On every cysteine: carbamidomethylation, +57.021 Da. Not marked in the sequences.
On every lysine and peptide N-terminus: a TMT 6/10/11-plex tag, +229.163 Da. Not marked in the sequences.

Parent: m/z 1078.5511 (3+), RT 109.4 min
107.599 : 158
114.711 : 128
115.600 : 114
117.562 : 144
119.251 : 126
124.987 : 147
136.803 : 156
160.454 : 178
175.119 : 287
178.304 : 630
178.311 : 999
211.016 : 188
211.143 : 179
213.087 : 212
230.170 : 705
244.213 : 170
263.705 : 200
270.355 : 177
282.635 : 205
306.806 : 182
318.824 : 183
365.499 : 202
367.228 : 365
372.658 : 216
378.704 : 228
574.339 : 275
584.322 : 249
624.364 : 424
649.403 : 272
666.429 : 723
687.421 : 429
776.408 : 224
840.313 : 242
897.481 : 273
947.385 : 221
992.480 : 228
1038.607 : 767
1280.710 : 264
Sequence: HSGLCLETQNWPDSVNQPQFPPALLR - 0.90
Elemental formula: C141[13C]4H222N39[15N]O42S
Monoisotopic mass: 3232.6291 Da
Intensity explained: 37%
Backbone bonds with an ion: 7 of 25
From protein: Galactose mutarotase (Galm, Q8K157)
Protein positions: 301-326
Residues the ladder does not order: S2-L4, C5-L6, E7-V15, N16-Q17, P18-F20, P21-L25
Peak labels:
y1	175.119
y6	666.429
y9	1038.607
y11	1280.710
b1	367.228
b4	624.364
b6	897.481
y6-17	649.403
intact tag	230.170

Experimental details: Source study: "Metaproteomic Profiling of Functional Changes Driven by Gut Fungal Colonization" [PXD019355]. Sample source (organism): Mus musculus. Digestion: trypsin. Fragment spectra were generated by HCD and measured on Orbitrap Fusion Lumos.